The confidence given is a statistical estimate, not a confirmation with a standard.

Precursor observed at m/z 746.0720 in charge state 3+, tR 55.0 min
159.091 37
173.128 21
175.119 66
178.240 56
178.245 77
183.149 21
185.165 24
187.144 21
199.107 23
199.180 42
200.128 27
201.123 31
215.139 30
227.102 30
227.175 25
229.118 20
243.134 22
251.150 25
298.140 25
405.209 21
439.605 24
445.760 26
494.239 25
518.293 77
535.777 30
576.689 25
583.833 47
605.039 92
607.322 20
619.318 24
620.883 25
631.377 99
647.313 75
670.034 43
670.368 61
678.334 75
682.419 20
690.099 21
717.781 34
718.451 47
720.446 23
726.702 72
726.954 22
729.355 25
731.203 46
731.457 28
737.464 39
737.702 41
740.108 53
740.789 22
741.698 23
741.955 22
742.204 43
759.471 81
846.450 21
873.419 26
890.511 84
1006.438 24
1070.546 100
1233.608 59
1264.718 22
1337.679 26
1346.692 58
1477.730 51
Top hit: LDLAGRDLTDYLMKILTER
Probability: 99%
Mods: none | Molecular formula: C98H166N26O31S | Mass error: +0.4 ppm | Backbone bonds with an ion: 9 of 18 | Observed mass: 2235.194 Da | Residues whose order the peaks leave open: L1-D2, L3-D10, T17-E18
Ion assignments:
159.091 37 ?
173.128 21 ?
175.119 66 y1+
178.240 56 ?
178.245 77 ?
183.149 21 ?
185.165 24 ?
187.144 21 ?
199.107 23 ?
199.180 42 ?
200.128 27 ?
201.123 31 a2+
215.139 30 ?
227.102 30 ?
227.175 25 ?
229.118 20 b2+
243.134 22 ?
251.150 25 ?
298.140 25 ?
405.209 21 y3+
439.605 24 ?
445.760 26 y7++
494.239 25 ?
518.293 77 y4+
535.777 30 b10++
576.689 25 ?
583.833 47 y9++
605.039 92 ?
607.322 20 ?
619.318 24 ?
620.883 25 ?
631.377 99 y5+
647.313 75 ?
670.034 43 y17+++
670.368 61 y17+++ 13C
678.334 75 ?
682.419 20 ?
690.099 21 ?
717.781 34 ?
718.451 47 ?
720.446 23 ?
726.702 72 ?
726.954 22 ?
729.355 25 ?
731.203 46 ?
731.457 28 ?
737.464 39 ?
737.702 41 ?
740.108 53 ?
740.789 22 ?
741.698 23 ?
741.955 22 ?
742.204 43 ?
759.471 81 y6+
846.450 21 ?
873.419 26 ?
890.511 84 y7+
1006.438 24 ?
1070.546 100 b10+
1233.608 59 b11+
1264.718 22 ?
1337.679 26 ?
1346.692 58 b12+
1477.730 51 b13+

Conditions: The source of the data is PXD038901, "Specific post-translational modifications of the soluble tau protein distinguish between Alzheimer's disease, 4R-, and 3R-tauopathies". The sample material stems from Homo sapiens. Experimental condition: material: post mortem brain cortex. Digest: trypsin. Spectra from Orbitrap Fusion Lumos, fragmentation method HCD.